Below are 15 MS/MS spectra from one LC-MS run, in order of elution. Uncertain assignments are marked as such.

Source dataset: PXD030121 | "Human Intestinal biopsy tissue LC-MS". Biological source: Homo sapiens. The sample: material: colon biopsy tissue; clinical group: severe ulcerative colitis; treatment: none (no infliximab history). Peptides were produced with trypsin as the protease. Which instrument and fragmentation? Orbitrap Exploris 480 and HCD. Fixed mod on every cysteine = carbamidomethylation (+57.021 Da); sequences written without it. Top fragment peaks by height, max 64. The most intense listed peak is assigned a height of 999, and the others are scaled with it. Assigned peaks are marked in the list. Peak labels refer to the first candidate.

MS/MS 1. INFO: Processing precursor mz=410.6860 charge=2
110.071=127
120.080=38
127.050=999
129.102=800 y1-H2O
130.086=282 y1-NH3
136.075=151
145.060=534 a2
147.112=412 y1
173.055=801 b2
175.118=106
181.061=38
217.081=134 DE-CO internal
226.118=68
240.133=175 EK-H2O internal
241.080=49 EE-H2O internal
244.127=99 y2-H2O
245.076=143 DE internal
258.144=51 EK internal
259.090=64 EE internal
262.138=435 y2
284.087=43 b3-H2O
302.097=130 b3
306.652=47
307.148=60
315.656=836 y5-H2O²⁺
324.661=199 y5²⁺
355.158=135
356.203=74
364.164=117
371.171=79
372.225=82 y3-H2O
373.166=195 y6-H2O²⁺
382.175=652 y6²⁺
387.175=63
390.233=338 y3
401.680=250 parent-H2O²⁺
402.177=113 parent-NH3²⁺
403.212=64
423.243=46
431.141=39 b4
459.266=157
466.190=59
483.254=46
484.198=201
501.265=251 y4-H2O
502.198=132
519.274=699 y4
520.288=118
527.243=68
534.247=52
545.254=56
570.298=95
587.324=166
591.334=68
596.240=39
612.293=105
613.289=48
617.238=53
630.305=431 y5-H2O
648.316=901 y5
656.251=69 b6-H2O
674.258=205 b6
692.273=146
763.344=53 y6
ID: GDEEKDK (confident)
Molecular formula: C32H53N9O16; Cleavages seen: 6 of 6; Organism: Homo sapiens; Cleavage: one end was not made by the enzyme; Residues the ladder does not order: none

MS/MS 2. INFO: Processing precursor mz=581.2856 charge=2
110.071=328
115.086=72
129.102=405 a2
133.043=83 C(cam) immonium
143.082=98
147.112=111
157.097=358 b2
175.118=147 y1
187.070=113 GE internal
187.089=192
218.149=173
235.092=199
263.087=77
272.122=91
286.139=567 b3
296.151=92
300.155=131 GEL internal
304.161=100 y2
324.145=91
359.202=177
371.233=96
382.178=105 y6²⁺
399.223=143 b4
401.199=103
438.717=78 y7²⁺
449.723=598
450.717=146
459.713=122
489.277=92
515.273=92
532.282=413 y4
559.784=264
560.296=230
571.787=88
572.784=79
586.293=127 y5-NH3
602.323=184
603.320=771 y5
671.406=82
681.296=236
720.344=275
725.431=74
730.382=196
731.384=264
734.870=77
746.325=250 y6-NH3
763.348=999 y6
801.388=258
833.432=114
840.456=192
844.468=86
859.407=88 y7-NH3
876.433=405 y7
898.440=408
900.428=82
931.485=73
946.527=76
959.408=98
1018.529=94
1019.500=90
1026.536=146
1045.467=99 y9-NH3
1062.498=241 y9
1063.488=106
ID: VGELCAGK(+43.01)ER (probable)
Molecular formula: C46H80N16O17S; Cleavages seen: 8 of 9; Organism: Homo sapiens; Residues the ladder does not order: G7-K8

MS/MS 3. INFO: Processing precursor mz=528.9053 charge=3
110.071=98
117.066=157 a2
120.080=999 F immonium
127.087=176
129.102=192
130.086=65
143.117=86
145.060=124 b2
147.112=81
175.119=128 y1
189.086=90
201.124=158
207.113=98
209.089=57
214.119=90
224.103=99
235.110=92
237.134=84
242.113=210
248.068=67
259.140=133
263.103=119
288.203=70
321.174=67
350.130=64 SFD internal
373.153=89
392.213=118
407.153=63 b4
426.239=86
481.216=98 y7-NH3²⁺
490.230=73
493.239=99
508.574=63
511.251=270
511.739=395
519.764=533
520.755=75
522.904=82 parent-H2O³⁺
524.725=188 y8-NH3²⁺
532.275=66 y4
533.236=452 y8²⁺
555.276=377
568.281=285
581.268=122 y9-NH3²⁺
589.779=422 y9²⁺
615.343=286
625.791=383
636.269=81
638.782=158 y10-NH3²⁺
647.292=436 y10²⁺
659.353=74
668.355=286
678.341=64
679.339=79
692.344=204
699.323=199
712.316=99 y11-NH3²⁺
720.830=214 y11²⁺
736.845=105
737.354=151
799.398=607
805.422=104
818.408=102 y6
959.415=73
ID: GSFDISCDK(+43.01)DNKR (possible) or GSFDISCDKDNK(+43.01)R (unlikely)
Positional isomers that this scan does not fully resolve.

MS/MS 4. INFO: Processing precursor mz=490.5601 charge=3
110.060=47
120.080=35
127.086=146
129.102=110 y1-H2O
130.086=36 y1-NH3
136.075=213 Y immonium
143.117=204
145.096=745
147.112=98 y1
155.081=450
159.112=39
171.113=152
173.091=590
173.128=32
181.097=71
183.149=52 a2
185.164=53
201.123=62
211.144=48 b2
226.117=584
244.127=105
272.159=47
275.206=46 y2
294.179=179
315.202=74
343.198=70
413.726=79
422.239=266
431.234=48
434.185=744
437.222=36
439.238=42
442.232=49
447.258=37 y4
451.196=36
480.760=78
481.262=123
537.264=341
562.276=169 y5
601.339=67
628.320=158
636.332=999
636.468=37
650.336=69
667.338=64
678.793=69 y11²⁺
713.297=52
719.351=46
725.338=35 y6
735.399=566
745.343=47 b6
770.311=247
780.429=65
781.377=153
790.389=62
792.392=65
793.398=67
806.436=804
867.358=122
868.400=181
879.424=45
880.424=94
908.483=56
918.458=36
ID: LPCICTYN(+0.98)GDKK (likely)

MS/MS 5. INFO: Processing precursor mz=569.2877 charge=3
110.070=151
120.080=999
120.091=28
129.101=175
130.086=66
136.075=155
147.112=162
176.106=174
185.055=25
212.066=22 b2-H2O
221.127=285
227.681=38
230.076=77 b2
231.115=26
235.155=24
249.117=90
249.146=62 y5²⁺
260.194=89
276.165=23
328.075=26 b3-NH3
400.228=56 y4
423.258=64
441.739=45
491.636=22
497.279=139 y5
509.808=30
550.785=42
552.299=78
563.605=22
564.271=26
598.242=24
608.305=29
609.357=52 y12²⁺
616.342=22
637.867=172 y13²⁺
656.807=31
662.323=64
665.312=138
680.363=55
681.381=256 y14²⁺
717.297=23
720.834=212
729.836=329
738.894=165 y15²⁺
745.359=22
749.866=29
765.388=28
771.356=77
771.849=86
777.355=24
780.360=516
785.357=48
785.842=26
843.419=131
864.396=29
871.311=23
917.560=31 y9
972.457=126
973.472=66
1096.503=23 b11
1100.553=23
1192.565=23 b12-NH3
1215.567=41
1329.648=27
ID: DNDSGGSRPPLLPPGGR(+14.02) (probable)
Molecular formula: C71H116N24O25; Cleavages seen: 8 of 16; Organism: Homo sapiens; Residues the ladder does not order: D1-N2, G6-R8, P9-L11, P14-R17

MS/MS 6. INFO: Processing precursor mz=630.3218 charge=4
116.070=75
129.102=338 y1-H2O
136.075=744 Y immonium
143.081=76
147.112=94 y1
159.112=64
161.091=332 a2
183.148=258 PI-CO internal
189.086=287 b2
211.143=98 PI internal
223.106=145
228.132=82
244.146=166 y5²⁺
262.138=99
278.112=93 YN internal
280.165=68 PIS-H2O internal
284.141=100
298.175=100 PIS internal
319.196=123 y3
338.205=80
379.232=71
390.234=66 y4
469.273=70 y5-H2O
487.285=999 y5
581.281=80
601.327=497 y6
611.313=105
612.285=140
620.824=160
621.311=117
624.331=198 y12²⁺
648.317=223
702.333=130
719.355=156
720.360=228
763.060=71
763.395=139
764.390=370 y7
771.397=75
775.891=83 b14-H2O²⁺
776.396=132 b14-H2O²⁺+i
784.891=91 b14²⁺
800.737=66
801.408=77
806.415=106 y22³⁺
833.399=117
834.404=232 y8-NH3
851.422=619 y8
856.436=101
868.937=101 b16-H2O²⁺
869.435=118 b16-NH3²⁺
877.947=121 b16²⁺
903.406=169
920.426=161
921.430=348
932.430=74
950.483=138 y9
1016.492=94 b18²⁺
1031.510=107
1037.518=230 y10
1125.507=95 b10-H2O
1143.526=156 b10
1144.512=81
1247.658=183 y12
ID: TSETK(+43.01)HDTSLKPISVSYNPATAK (likely)

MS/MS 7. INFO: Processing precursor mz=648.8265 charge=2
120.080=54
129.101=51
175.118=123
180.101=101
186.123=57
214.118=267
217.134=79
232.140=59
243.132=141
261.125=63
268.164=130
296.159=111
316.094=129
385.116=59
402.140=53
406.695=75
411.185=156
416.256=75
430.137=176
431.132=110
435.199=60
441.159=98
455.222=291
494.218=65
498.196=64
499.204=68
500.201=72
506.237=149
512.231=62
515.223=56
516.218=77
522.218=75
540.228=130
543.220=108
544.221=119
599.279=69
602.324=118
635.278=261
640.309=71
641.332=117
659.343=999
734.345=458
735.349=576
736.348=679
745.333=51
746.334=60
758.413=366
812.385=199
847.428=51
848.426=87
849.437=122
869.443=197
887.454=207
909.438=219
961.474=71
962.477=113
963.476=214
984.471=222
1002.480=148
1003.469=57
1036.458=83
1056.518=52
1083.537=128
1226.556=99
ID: no peptide assigned

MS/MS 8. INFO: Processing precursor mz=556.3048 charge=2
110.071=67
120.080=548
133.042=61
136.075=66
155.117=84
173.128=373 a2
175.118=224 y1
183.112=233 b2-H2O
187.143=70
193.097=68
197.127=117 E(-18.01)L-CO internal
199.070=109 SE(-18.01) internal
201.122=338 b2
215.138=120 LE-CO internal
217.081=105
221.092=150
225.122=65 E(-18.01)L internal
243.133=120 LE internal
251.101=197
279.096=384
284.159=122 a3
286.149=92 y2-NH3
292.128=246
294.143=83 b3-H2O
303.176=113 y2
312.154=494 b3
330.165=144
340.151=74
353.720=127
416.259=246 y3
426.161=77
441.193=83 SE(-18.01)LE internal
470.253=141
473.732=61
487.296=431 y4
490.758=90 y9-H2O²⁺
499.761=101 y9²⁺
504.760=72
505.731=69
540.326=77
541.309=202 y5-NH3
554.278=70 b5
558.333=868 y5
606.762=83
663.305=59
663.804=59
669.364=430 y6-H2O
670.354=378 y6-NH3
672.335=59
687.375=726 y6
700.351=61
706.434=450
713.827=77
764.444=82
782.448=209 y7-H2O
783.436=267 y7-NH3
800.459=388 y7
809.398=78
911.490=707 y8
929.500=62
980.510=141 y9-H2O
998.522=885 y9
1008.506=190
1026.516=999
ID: LSE(-18.01)LEAALQR (likely) or LSELE(-18.01)AALQR (unlikely) or LS(-18.01)ELEAALQR (unlikely)
Positional isomers that this scan does not fully resolve.
Organism: Homo sapiens

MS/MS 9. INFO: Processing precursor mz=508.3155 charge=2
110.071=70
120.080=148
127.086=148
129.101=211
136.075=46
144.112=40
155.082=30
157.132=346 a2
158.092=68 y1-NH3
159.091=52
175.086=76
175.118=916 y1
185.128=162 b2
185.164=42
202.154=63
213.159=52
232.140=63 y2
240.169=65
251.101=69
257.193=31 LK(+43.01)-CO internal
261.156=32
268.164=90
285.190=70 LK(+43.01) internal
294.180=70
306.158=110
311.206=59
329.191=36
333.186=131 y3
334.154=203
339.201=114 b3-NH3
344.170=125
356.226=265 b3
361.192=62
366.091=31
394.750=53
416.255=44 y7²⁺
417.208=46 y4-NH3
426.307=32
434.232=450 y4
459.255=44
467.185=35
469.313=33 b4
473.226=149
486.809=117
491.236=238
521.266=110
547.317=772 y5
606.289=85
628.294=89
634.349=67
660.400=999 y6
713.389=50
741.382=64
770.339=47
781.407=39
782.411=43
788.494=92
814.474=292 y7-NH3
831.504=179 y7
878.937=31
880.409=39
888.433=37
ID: ALK(+43.01)LLTTGR (probable)
Molecular formula: C44H82N14O13; Cleavages seen: 7 of 8; Organism: Homo sapiens; Residues the ladder does not order: A1-L2

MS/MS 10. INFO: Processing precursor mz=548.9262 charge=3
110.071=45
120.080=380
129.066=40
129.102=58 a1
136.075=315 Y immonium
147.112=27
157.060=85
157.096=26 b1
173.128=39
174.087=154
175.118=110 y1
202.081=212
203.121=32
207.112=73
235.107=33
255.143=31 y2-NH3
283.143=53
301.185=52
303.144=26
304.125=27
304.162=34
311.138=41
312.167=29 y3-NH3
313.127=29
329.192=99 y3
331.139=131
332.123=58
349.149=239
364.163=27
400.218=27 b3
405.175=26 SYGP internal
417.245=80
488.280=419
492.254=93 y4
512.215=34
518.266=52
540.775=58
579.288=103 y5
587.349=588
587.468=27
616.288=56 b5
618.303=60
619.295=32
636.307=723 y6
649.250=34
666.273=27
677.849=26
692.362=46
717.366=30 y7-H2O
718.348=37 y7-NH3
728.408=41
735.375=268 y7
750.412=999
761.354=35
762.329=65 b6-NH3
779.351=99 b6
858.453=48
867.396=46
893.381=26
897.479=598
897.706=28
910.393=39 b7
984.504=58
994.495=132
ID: (+43.01)-IDKTDYMVGSYGPR (possible) or IDK(+43.01)TDYMVGSYGPR (unlikely)
Positional isomers that this scan does not fully resolve.
Organism: Homo sapiens

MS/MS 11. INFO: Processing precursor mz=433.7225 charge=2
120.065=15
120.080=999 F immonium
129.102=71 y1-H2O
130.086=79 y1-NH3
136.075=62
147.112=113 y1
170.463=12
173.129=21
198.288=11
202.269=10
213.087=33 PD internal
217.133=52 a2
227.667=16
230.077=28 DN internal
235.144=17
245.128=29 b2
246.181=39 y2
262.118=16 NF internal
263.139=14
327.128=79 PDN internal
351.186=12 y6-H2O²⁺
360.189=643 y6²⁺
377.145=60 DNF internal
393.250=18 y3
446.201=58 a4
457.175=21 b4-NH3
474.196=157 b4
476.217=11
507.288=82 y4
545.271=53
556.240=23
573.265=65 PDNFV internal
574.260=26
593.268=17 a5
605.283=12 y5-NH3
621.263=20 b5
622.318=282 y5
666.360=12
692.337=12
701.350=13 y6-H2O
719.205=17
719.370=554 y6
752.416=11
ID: FPDNFVK (confident)
Molecular formula: C42H59N9O11; Cleavages seen: 6 of 6; Cleavage: one end was not made by the enzyme; Residues the ladder does not order: none

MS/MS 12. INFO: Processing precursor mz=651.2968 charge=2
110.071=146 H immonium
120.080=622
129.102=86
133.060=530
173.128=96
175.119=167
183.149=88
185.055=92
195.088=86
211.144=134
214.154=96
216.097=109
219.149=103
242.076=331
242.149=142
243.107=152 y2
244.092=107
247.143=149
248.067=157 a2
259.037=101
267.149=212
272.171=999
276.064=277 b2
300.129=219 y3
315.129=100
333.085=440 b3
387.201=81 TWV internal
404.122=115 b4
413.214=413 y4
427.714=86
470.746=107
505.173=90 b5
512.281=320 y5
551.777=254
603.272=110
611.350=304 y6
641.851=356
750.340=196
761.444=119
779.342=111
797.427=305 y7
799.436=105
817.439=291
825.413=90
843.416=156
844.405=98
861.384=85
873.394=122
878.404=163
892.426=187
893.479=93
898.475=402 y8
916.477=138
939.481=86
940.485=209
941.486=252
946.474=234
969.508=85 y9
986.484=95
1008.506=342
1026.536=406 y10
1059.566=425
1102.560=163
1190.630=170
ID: DCGATWVVLGHS (confident)
Molecular formula: C56H84N16O18S; Cleavages seen: 9 of 11; Organism: Homo sapiens; Cleavage: one end was not made by the enzyme; Residues the ladder does not order: D1-C2, H11-S12

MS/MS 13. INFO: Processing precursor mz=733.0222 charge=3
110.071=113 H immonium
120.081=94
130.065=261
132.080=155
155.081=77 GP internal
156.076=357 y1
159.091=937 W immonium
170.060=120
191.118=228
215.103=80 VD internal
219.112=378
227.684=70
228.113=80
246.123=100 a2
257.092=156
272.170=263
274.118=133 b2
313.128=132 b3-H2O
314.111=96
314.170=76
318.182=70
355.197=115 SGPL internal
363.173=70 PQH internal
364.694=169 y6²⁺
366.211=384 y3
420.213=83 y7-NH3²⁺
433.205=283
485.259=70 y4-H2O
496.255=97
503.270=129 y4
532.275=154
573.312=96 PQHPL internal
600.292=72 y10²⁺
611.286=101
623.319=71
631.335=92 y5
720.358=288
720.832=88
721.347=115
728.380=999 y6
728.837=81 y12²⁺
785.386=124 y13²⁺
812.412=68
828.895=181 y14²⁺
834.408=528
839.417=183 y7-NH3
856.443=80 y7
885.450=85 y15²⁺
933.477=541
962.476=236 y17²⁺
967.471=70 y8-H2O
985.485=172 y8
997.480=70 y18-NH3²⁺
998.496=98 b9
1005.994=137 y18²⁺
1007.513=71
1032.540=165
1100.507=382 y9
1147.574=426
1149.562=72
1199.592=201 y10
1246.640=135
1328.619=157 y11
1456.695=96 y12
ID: WSGPLSLQEVDEQPQHPLH (confident)
Molecular formula: C98H145N27O31; Cleavages seen: 16 of 18; Organism: Homo sapiens; Cleavage: one end was not made by the enzyme; Residues the ladder does not order: G3-P4, P17-L18

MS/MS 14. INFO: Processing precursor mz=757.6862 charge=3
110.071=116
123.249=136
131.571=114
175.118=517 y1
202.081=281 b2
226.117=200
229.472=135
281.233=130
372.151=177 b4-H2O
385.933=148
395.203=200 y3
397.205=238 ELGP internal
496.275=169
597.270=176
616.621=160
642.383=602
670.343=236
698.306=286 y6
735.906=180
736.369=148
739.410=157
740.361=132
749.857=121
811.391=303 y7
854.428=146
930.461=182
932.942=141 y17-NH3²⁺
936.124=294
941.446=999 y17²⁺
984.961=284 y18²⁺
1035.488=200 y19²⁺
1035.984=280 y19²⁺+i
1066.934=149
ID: SNTSPEELGPLANQLTSDYGR + a sodium ion in place of a proton (+21.982 Da) (site open) (possible)

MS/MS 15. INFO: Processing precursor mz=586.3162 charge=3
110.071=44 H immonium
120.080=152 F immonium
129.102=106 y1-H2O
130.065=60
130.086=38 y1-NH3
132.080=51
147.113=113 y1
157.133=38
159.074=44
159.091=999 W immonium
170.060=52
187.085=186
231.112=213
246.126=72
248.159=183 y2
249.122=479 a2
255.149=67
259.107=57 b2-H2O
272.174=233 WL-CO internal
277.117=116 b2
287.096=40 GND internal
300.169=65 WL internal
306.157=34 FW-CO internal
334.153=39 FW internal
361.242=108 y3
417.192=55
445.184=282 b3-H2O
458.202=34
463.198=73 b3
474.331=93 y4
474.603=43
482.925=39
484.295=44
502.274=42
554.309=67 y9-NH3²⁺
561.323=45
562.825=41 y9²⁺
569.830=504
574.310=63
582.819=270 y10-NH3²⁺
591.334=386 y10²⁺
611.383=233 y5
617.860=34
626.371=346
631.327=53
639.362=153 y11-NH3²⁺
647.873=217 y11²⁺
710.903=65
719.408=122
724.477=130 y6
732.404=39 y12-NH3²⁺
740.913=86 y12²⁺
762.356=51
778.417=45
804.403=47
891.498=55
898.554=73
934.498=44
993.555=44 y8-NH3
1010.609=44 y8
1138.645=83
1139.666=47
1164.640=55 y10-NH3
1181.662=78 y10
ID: EFWLGNDK(+43.01)IHLLTK (probable)
Molecular formula: C82H125N21O22; Cleavages seen: 11 of 13; Organism: Homo sapiens; Residues the ladder does not order: E1-F2, D7-K8